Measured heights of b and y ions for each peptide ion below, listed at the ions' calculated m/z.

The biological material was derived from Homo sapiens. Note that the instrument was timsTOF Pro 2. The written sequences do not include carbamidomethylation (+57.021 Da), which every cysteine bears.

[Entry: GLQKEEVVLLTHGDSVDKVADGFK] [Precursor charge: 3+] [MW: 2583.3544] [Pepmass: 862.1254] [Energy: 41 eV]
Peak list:
351.2027 / 43 [y3]
427.2664 / 7 [b4]
466.2296 / 55 [y4]
537.2667 / 51 [y5]
556.3090 / 73 [b5]
605.8557 / 74 [b11^2]
619.3066 / 61 [y12^2]
674.3852 / 60 [b12^2]
685.3515 / 61 [b6]
687.8361 / 79 [y13^2]
702.8959 / 100 [b13^2]
738.3599 / 74 [y14^2]
764.4301 / 52 [y7]
784.4199 / 7 [b7]
794.9019 / 68 [y15^2]
803.9254 / 63 [b15^2]
851.4440 / 89 [y16^2]
879.4570 / 25 [y8]
883.4883 / 48 [b8]
900.9781 / 53 [y17^2]
910.9731 / 69 [b17^2]
950.5124 / 63 [y18^2]
996.5724 / 60 [b9]
1015.0337 / 36 [y19^2]
1024.5548 / 48 [b19^2]
1065.5575 / 61 [y10]
1079.5549 / 75 [y20^2]
1109.6565 / 40 [b10]
1117.5868 / 37 [b21^2]
1143.6024 / 55 [y21^2]
1180.5845 / 54 [y11]
1210.7042 / 43 [b11]
1237.6060 / 60 [y12]
1374.6648 / 36 [y13]
1588.7965 / 87 [y15]
//

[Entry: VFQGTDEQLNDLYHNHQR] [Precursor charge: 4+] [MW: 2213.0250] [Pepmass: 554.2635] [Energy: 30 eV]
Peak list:
375.2027 / 63 [b3]
427.7044 / 71 [y6^2]
440.2365 / 78 [y3]
484.2465 / 93 [y7^2]
533.2719 / 78 [b5]
541.7599 / 71 [y8^2]
554.2794 / 38 [y4]
598.7814 / 71 [y9^2]
648.2988 / 89 [b6]
655.3234 / 100 [y10^2]
691.3383 / 46 [y5]
719.3527 / 90 [y11^2]
841.3875 / 82 [y13^2]
854.4016 / 43 [y6]
891.9113 / 74 [y14^2]
920.4221 / 54 [y15^2]
967.4857 / 83 [y7]
984.4514 / 32 [y16^2]
1196.5555 / 17 [y9]
//

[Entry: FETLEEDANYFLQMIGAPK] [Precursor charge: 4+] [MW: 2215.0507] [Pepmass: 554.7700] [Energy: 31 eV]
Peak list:
429.2493 / 43 [y8^2]
584.3152 / 30 [y10^2]
616.3487 / 35 [y6]
676.8552 / 45 [y12^2]
734.3687 / 38 [y13^2]
744.4073 / 100 [y7]
749.3352 / 24 [b6]
857.4913 / 21 [y8]
1004.5598 / 20 [y9]
1049.4421 / 39 [b9]
1167.6230 / 26 [y10]
1212.5055 / 15 [b10]
1467.7301 / 3 [y13]
1472.6580 / 25 [b12]
//

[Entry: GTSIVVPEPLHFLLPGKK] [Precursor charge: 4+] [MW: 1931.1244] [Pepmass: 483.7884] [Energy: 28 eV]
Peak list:
332.2292 / 100 [y3]
429.2820 / 39 [y4]
542.3661 / 53 [y5]
575.3608 / 67 [y10^2]
802.5186 / 70 [y7]
//

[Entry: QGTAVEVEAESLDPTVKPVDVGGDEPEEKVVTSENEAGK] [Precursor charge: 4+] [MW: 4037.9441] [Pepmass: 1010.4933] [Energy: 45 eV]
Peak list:
358.1721 / 73 [b4]
457.2405 / 100 [b5]
758.8781 / 76 [y14^2]
823.3994 / 99 [y15^2]
835.3792 / 53 [y8]
885.4312 / 65 [b9]
976.0046 / 8 [b19^2]
1033.5160 / 64 [y10]
1207.0901 / 51 [y23^2]
1329.6168 / 8 [b13]
//